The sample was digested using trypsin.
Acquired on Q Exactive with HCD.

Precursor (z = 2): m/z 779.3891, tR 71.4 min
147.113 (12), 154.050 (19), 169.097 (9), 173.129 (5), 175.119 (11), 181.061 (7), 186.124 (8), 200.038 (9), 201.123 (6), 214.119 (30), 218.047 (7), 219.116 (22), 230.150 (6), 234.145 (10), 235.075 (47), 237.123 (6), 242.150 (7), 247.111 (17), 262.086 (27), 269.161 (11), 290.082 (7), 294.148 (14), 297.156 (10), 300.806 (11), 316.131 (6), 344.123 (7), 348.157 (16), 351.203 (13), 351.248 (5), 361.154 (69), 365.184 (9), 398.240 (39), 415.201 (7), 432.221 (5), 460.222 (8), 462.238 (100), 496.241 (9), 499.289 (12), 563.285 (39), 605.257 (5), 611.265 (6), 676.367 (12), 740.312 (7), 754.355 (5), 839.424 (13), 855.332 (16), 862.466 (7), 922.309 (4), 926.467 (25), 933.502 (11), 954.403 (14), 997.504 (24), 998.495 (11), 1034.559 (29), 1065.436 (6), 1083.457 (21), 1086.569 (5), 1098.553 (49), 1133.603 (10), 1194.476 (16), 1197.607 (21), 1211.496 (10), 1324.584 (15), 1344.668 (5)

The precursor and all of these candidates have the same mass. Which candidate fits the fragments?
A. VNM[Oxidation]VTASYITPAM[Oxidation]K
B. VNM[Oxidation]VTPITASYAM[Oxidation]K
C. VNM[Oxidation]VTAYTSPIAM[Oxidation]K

A
A count of matched b and y ions gives 15 for A, 10 for B and 11 for C.

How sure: 99%
Fragment ions: 147.11 [y1], 294.15 [y2], 365.18 [y3], 462.24 [y4], 563.29 [y5], 676.37 [y6], 839.42 [y7], 926.47 [y8], 997.50 [y9], 1098.55 [y10], 1197.61 [y11], 1344.67 [y12], 214.12 [b2], 361.15 [b3], 460.22 [b4], 230.15 [y2-CH4SO], 348.16 [y3-NH3], 398.24 [y4-CH4SO], 499.29 [y5-CH4SO], 862.47 [y8-CH4SO], 933.50 [y9-CH4SO], 297.16 [b3-CH4SO], 344.12 [b3-NH3], 186.12 [a2], 169.10 [internal-PA], 173.13 [internal-VT-CO], 201.12 [internal-VT], 219.12 [internal-M[Oxidation]V-CO], 247.11 [internal-M[Oxidation]V], 262.09 [internal-NM[Oxidation]], 316.13 [internal-PAM[Oxidation]]
Further peaks fit a co-eluting peptide: SM[Oxidation]IQEVDEDFDSK, charge 2, m/z 779.84; its peaks: 234.15 [y2], 235.08 [b2], 496.24 [y4], 605.26 [b5], 611.27 [y5], 740.31 [y6], 855.33 [y7], 954.40 [y8], 1324.58 [y11]